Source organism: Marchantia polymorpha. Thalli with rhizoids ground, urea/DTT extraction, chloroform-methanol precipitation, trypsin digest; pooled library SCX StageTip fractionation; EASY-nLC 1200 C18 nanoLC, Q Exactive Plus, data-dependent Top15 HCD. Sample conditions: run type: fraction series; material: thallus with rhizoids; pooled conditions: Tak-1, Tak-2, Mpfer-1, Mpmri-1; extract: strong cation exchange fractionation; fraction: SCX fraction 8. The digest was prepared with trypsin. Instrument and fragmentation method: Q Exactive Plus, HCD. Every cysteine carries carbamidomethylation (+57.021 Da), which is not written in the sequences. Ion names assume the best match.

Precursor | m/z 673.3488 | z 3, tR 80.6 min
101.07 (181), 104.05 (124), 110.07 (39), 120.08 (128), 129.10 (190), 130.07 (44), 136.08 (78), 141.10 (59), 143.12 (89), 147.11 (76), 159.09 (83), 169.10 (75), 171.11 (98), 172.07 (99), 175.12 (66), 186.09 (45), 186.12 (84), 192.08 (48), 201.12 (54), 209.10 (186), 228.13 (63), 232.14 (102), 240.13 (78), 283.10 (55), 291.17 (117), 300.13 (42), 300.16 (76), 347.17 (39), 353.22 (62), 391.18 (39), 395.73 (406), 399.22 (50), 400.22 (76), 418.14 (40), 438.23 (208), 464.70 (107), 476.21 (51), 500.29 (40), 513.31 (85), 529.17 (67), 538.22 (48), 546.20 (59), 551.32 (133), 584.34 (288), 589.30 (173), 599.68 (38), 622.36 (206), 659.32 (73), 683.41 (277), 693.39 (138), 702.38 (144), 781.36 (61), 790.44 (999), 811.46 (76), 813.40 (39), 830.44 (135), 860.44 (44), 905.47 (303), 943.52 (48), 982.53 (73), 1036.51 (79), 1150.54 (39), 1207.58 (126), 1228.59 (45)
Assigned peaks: 101.07 -> imm Q; 104.05 -> imm M; 120.08 -> imm F; 129.10 -> a2; 141.10 -> int PA-CO; 143.12 -> int AV-CO; 147.11 -> y1; 169.10 -> int PA; 171.11 -> int AV; 172.07 -> int GN; 186.09 -> int QG; 186.12 -> int GK; 228.13 -> int VQ; 240.13 -> int PAA; 291.17 -> y3; 300.13 -> int QGN; 353.22 -> int PAAL; 395.73 -> y8(2+); 399.22 -> int DLAV; 400.22 -> b4; 418.14 -> int GNMD; 438.23 -> y4; 500.29 -> int PAALF; 513.31 -> b5; 551.32 -> y5; 584.34 -> b6; 622.36 -> y6; 659.32 -> y13-H2O(2+); 683.41 -> b7; 693.39 -> y7; 790.44 -> y8; 811.46 -> b8; 905.47 -> y9; 982.53 -> b10; 1036.51 -> y10; 1207.58 -> y12; 1228.59 -> b12
Top hit: VGKDLAVQGNMDPAALFGSK [0.99]
Modifications: none
Precursor mass error: -2.8 ppm
Intensity explained: 73%
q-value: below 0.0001
Apparently also in the isolation window: AHPDVFNM(+15.99)M(+15.99)LQILEDGR (3+, m/z 673.32): 175.12 -> y1; 209.10 -> b2; 232.14 -> y2; 347.17 -> y3; 476.21 -> y4; 589.30 -> y5; 702.38 -> y6; 781.36 -> b7; 830.44 -> y7; 943.52 -> y8